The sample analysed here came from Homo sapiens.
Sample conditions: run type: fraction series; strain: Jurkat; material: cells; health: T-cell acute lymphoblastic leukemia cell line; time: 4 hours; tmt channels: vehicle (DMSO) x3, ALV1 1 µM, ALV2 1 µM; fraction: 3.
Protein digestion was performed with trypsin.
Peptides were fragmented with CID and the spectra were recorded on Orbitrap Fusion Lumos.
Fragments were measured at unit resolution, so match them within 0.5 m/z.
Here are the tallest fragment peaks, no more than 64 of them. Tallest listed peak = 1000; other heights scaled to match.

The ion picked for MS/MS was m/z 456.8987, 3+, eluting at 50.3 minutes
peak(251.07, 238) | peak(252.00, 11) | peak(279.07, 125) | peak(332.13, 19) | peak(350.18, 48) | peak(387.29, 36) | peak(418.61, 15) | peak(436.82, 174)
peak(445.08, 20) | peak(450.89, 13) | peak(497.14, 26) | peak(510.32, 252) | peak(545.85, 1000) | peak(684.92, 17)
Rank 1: DYAFVHMEK(tmt), 99%
Calculated mass: 1367.6747 Da; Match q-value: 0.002; Source protein: RNA-binding protein 14 (RBM14, Q96PK6); Protein's organism: Homo sapiens; Order taken from the database: D1-Y2, H6-K9
Fragment ions:
* 545.85 = y7++
* 510.32 = y6++
* 251.07 = a2
* 436.82 = y5++
* 279.07 = b2
* 350.18 = b3
* 387.29 = y4++
* 497.14 = b4